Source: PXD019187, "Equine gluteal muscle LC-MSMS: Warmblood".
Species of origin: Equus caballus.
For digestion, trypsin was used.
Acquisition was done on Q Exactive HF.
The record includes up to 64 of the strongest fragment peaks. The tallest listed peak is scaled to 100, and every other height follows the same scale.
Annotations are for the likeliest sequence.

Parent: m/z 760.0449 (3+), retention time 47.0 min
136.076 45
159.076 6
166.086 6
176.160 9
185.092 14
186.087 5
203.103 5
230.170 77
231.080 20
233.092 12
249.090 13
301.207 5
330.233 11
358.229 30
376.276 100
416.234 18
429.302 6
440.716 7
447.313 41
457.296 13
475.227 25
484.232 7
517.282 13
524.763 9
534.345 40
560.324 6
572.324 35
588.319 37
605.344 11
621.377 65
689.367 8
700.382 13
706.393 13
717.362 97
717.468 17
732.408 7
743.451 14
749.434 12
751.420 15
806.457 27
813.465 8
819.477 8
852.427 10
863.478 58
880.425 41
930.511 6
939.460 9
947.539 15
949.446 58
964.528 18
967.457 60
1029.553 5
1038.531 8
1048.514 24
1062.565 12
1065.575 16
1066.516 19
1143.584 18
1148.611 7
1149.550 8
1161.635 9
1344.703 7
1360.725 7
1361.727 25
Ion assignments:
- 376.28: y1
- 447.31: y2
- 534.35: y3
- 621.38: y4
- 749.43: y5
- 806.46: y6
- 863.48: y7
- 964.53: y8
- 1065.58: y9
- 301.21: b1
- 416.23: b2
- 517.28: b3
- 588.32: b4
- 717.36: b5
- 880.43: b6
- 967.46: b7
- 1066.52: b8
- 429.30: y2-H2O
- 732.41: y5-NH3
- 1148.61: y10-CH4SO
- 949.45: b7-H2O
- 1048.51: b8-H2O
- 1149.55: b9-CH4SO
- 560.32: a4
- 689.37: a5
- 852.43: a6
- 939.46: a7
- 1038.53: a8
- 159.08: int. TG
- 185.09: int. TT-H2O
- 186.09: int. GQ
- 203.10: int. TT
- 231.08: int. M[Oxidation]T-H2O
- 249.09: int. M[Oxidation]T
- 136.08: Y immonium
- 230.17: tag ion
Sequence: [TMT6plex]-ADTAEYSVM[Oxidation]TTGGQSSAK[TMT6plex]
How sure: secure, 99%
Modifications: a TMT 6/10/11-plex tag on the N-terminus, oxidation on M9 and a TMT 6/10/11-plex tag on K18; Monoisotopic mass: 2277.1200 Da; Error: -3.1 ppm; Bond coverage: 17 of 17; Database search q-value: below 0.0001; From protein: Myosin-binding protein C, slow-type (MYBPC1, A0A3Q2L3W6); Location: 445-462; Organism: Equus caballus
Another precursor seems to contribute: [TMT6plex]-QVDQLTNDK[TMT6plex], 2+, precursor 759.93. Ions: b2 457.30, b3 572.32, y3 605.34, b4 700.38, y4 706.39, b5 813.47, y5 819.48, y6 947.54, y7 1062.57, b8 1143.58, y8 1161.64